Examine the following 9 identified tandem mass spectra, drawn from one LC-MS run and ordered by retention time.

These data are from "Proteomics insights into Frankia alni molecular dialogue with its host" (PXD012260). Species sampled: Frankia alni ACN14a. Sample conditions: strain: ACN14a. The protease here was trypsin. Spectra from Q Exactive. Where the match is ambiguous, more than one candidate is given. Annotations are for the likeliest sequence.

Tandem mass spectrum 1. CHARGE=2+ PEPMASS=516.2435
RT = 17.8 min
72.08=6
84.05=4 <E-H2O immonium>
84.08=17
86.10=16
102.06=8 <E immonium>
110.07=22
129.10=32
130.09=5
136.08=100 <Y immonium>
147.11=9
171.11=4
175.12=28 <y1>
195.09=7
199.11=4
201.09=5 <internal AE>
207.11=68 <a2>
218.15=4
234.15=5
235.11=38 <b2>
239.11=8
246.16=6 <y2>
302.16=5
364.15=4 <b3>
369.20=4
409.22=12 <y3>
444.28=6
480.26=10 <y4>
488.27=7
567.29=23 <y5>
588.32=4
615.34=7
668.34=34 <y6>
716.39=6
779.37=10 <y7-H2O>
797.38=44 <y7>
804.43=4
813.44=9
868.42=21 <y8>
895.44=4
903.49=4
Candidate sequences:
1) YAETSAYAR: 99%

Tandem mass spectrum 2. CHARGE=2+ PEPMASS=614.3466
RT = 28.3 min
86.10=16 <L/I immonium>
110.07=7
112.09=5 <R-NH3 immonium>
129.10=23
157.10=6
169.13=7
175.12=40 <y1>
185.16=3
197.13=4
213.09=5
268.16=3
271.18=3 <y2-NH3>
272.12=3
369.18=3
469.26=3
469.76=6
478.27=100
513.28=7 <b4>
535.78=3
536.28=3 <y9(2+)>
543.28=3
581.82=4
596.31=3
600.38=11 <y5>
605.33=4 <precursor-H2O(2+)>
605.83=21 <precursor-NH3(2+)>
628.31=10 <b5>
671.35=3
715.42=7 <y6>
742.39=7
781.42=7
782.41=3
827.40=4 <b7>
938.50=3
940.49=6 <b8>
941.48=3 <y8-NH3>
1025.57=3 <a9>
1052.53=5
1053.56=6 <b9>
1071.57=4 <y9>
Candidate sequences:
1) RLQDDAQLIR: 99%

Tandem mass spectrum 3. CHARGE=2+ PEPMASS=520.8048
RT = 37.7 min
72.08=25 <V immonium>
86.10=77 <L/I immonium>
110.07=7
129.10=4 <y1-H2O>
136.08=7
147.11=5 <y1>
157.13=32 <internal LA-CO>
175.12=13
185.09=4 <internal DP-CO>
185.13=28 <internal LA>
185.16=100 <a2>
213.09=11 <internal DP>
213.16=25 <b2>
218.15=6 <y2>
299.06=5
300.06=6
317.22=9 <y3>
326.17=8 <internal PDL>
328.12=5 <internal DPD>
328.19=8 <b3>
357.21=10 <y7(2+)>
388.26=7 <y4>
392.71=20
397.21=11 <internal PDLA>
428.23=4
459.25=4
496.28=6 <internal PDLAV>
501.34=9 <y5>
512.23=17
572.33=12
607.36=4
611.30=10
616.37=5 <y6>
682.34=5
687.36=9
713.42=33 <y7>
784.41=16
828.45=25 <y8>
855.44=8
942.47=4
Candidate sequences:
1) LVDPDLAVAK: 99%

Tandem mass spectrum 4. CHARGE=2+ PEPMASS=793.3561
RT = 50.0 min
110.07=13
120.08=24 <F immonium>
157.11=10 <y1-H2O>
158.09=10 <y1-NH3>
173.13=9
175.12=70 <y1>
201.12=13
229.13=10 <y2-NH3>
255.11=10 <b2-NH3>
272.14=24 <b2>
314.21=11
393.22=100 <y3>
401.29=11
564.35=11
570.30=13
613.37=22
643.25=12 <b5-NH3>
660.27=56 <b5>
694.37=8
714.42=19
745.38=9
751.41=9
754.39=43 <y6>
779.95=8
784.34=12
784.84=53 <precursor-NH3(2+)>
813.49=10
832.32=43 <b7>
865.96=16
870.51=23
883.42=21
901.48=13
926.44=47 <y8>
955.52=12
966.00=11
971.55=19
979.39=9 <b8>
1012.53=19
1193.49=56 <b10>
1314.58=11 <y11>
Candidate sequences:
1) RDWSDGDFVDFAR: 99%
Probable second peptide in the scan: ALRGGDPTDPATDVGPLIDEAAAR, charge 3, m/z 793.40; its peaks: b6 570.30, y7 745.38, b9 883.42, y9 955.52

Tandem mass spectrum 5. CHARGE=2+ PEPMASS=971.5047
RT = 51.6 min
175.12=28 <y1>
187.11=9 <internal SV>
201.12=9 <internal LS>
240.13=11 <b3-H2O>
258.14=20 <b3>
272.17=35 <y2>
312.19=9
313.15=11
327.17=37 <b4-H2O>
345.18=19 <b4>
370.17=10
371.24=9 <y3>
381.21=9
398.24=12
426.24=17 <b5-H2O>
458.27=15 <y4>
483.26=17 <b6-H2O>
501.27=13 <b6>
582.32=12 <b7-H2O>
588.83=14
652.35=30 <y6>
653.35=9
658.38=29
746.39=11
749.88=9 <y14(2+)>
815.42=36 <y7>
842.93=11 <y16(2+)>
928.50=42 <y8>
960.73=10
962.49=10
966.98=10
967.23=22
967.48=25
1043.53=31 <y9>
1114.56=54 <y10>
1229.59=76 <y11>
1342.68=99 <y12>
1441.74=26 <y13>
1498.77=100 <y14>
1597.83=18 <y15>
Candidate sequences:
1) SGLSVGVLDADIYGHSVPR: 99%

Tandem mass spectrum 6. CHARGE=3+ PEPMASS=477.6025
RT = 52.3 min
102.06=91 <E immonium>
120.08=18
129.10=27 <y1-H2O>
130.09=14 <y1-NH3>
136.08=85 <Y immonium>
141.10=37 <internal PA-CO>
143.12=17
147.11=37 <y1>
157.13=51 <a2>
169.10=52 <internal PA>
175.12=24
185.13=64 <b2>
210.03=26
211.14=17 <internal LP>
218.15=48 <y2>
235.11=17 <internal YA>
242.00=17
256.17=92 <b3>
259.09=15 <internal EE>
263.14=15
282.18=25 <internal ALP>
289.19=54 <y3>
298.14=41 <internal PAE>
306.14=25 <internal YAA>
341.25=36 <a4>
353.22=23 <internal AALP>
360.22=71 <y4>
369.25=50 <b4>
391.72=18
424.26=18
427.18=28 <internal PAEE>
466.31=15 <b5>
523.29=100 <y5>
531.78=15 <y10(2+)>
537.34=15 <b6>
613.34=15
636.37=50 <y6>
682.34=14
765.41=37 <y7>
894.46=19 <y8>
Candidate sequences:
1) LAALPAEELYAAAK: 99%

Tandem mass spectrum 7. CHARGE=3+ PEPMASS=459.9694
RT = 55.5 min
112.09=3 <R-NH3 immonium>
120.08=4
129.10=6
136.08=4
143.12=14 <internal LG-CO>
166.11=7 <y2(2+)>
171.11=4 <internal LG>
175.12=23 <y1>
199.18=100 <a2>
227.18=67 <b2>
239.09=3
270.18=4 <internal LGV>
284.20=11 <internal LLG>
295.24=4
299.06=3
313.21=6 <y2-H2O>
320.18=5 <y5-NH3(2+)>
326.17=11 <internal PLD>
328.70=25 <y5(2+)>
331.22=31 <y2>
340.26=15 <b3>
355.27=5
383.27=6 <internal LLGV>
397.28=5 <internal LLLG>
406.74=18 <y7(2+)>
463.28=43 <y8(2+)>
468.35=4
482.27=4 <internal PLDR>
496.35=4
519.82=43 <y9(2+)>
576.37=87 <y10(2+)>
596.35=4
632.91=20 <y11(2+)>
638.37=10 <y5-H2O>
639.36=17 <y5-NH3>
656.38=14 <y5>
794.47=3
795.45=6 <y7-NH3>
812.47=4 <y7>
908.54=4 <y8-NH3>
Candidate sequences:
1) LLLLLGVPLDRR: 99%

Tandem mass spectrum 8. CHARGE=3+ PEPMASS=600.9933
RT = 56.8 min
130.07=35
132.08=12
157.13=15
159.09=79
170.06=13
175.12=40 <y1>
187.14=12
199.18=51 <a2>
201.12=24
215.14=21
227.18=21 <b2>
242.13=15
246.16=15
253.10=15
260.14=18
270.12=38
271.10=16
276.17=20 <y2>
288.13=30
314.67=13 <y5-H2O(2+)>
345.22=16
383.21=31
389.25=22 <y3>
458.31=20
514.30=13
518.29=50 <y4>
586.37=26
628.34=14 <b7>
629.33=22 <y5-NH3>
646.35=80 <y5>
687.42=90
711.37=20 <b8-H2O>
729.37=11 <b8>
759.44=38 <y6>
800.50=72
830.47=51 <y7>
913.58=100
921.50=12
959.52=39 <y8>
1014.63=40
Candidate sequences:
1) LIGTGGETLEALQELTR: 99%
Probable second peptide in the scan: WTLLTQLVAR, charge 2, m/z 600.86; its peaks: y2 246.16, b2 288.13, y3 345.22, y4 458.31, b4 514.30, y5 586.37, y6 687.42, y7 800.50, y8 913.58, y9 1014.63

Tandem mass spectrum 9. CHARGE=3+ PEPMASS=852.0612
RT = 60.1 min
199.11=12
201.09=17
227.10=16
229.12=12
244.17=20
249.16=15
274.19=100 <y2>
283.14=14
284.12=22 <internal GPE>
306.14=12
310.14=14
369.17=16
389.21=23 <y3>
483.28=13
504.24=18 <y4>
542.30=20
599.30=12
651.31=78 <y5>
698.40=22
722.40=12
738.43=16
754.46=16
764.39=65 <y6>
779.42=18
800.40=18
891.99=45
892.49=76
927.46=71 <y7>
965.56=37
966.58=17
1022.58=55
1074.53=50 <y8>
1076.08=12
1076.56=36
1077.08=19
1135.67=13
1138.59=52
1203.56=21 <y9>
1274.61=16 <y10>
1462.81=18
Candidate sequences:
1) GTGIADTAYFGPEAEFYIFDDVR: 90%